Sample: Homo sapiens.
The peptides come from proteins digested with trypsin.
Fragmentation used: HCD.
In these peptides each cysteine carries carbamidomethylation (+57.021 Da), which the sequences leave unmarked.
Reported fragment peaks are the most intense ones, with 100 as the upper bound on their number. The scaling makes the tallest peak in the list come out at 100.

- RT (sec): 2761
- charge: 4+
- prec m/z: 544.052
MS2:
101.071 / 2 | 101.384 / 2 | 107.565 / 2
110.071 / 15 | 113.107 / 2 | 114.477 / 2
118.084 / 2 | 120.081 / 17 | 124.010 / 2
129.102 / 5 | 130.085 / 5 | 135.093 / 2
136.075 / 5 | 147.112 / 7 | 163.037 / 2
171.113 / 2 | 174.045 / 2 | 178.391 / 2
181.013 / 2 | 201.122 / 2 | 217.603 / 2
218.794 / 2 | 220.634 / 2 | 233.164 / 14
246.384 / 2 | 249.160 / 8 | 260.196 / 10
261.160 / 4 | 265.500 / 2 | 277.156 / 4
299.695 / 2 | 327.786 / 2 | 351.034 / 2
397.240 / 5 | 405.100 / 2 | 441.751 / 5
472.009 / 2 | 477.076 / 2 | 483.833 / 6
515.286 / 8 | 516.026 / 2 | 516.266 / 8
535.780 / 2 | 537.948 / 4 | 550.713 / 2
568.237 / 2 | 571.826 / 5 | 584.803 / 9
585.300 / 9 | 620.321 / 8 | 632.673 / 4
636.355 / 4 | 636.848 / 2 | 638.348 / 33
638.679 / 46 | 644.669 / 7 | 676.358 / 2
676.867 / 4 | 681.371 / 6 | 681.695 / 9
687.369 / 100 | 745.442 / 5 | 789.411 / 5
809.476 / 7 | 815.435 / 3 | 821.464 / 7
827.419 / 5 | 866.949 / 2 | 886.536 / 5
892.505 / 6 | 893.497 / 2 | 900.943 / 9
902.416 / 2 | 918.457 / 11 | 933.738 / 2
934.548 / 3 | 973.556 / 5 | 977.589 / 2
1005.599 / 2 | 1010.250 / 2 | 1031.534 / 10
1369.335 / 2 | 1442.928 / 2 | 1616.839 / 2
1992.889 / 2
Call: IFFRTGVLAHLEEERDLK
Reliability: 0.99
Other possibilities: none close
Share of listed intensity explained: 64% | Protein: Myosin-11 (MYH11, P35749) | Position in protein: 768-785 | Species: Homo sapiens | Residues whose order the peaks leave open: F3-V7, E13-D16
Assigned peaks: 110.07: H immonium, 120.08: F immonium, 129.10: y1-18, 130.09: y1-17, 147.11: y1, 233.16: a2, 260.20: y2, 261.16: b2, 516.27: y8^2+, 571.83: b10^2+, 584.80: y9^2+, 585.30: y9^2+ 13C, 620.32: y10^2+, 638.35: y16^3+, 638.68: b16^3+, 676.36: b17^3+, 676.87: y11^2+, 687.37: y17^3+, 789.41: y6, 821.46: b7, 918.46: y7, 934.55: b8, 977.59: a9, 1005.60: b9, 1031.53: y8